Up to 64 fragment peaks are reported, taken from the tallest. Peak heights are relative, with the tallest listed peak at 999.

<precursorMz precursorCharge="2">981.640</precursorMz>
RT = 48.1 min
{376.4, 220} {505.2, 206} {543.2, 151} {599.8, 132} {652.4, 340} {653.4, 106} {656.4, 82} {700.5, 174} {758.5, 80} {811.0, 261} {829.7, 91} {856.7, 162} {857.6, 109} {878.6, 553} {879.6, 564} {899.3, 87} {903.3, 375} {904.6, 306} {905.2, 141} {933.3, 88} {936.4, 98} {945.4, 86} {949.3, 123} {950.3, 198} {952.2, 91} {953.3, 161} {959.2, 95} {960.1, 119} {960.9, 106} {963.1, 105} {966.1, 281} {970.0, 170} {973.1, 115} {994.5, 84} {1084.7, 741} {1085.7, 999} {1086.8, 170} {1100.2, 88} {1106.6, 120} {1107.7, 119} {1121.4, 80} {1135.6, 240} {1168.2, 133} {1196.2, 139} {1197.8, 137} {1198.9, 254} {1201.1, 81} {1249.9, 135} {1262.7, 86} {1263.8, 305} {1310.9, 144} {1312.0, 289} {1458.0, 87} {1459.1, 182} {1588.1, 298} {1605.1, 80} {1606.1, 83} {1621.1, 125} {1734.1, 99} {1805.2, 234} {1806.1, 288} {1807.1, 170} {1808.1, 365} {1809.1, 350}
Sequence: [TMT6plex]-LK[TMT6plex]GVIDLIFEK[TMT6plex]
Reliability: very high
Runners-up: none found
Modifications: a TMT 6/10/11-plex tag on the N-terminus, a TMT 6/10/11-plex tag on K2 and a TMT 6/10/11-plex tag on K11; Monoisotopic mass: 1961.2534 Da; Precursor neutral mass: 1961.265 Da
Labelled peaks: 1084.7 [b6] | 878.6 [y5] | 652.4 [y3] | 376.4 [y1] | 505.2 [y2] | 700.5 [b2] | 856.7 [b4] | 1310.9 [b8] | 1197.8 [b7] | 1106.6 [y7] | 857.6 [b4 M+1] | 653.4 [y3 M+1] | 1458.0 [b9] | 1262.7 [y9]

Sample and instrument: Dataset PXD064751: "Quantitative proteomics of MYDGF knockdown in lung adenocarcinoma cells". Derived from Homo sapiens. Protein in TEABC, TCEP reduction, MMTS alkylation, trypsin digestion, TMT 6-plex labelling and pooling; SCX fractionation then nano reversed-phase C18 LC-MS/MS on an Orbitrap Fusion Lumos. Proteolysis was carried out with trypsin. MS2 spectra: CID, acquired on Orbitrap Fusion Lumos. Low-resolution MS/MS; allow 0.5 m/z on fragment masses.